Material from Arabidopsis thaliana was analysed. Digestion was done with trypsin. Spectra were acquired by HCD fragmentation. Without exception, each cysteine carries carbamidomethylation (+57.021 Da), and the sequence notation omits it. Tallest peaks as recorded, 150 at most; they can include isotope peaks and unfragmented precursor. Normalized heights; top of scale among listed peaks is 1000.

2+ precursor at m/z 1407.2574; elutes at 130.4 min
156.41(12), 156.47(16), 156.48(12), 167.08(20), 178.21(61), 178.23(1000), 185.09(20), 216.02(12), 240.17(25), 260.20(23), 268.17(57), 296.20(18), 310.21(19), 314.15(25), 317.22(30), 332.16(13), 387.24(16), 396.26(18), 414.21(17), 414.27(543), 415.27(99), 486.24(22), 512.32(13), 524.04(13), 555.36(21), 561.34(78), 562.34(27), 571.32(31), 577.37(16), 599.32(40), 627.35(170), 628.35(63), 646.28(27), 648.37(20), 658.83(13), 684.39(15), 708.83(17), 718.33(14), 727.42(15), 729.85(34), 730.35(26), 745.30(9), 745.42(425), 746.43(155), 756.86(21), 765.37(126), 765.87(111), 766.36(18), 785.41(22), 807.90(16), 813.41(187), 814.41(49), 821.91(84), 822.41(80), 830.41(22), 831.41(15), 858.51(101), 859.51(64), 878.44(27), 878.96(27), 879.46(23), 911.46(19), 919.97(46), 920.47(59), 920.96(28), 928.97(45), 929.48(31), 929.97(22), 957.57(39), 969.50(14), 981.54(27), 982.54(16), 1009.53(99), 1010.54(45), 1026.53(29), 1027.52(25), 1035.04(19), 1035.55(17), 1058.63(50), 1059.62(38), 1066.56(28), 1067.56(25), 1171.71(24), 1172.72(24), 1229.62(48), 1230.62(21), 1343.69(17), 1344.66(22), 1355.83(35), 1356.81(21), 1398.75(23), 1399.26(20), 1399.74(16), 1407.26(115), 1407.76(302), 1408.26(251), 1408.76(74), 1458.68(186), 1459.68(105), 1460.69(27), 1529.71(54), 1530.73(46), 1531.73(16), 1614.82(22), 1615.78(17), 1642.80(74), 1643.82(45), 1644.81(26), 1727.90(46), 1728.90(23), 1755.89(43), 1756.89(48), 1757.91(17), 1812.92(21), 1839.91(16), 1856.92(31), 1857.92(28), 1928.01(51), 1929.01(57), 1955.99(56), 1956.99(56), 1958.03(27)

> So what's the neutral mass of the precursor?
Computed: 2812.500 Da. Method: (m/z − 1.00728) × 2.

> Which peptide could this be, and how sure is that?
1. ILREDGEPVGYNDALITVLPSFPGIK, 99%

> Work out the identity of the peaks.
y2 +IK	260.20
y3 +G	317.22
y4 +P	414.27
y5 +F	561.34
y6 +S	648.37
y7 +P	745.42
y8 +L	858.51
y9 +V	957.57
y10 +T	1058.63
y11 +I	1171.71
y13 +AL	1355.83
b4	512.32
b5 +D	627.35
b7 +GE	813.41
b9 +PV	1009.53
b10 +G	1066.56
b11 +Y	1229.62
b13 +ND	1458.68
b13^2+	729.85
b14 +A	1529.71
b14^2+	765.37
b15 +L	1642.80
b15^2+	821.91
b16 +I	1755.89
b16^2+	878.44
b17 +T	1856.92
b17^2+	928.97
b18 +V	1955.99
b19^2+ +L	1035.04
y4-H2O	396.26
y7-H2O	727.42
b14-NH3^2+	756.86
b17-NH3	1839.91
b17-H2O^2+	919.97
b17-NH3^2+	920.47
b18-H2O^2+	969.50
b19-NH3^2+	1026.53
a7	785.41
a9	981.54
a15	1614.82
a16	1727.90
a18	1928.01
p-NH3^2+	1398.75
p^2+	1407.26
int PS-H2O	167.08
int PS	185.09
int PGI	268.17
int VLP	310.21
int PSF-H2O	314.15
int PSF	332.16
int PSFPG	486.24
int PSFPGI	599.32
int PVGYND	646.28
y4 isotope	415.27
y5 isotope	562.34
b5 isotope	628.35
b13^2+ isotope	730.35
y7 isotope	746.43
b14^2+ isotope	765.87
b14^2+ 2nd isotope	766.36
b7 isotope	814.41
b15^2+ isotope	822.41
y8 isotope	859.51
b17^2+ isotope	929.48
b17^2+ 2nd isotope	929.97
a9 isotope	982.54
b9 isotope	1010.54
b10 isotope	1067.56
y11 isotope	1172.72
b11 isotope	1230.62
p^2+ isotope	1407.76
p^2+ 2nd isotope	1408.26
p^2+ 3rd isotope	1408.76
b13 isotope	1459.68
b13 2nd isotope	1460.69
b15 isotope	1643.82
b15 2nd isotope	1644.81
a16 isotope	1728.90
b16 isotope	1756.89
b17 isotope	1857.92
a18 isotope	1929.01
b18 isotope	1956.99